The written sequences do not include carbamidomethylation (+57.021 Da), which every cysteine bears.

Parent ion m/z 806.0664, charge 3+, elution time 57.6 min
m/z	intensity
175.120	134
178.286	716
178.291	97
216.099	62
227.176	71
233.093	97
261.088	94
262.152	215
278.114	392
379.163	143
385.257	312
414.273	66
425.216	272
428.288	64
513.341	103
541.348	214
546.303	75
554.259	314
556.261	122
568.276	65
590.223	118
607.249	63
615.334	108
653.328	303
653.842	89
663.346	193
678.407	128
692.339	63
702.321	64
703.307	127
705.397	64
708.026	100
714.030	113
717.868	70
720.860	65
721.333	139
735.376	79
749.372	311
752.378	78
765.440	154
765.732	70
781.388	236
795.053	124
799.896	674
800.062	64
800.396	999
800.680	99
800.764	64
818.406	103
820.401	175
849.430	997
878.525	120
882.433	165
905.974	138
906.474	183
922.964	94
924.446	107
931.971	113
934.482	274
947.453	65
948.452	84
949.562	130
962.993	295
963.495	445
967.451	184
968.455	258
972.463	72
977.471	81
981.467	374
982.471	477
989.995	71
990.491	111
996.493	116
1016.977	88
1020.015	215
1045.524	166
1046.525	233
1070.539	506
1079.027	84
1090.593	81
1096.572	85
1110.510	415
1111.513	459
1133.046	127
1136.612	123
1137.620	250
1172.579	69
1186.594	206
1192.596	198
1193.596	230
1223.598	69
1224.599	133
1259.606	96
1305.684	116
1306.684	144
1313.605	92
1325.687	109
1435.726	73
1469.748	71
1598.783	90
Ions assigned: no ion series assigned
Possible identities: no reliable match

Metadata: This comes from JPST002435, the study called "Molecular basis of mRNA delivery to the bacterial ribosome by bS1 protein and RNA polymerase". The analysed material came from Escherichia coli. Recorded for this sample: fraction: peptide SEC fraction 8. Proteolysis: trypsin. Instrument: Orbitrap Fusion Lumos; fragmentation: HCD.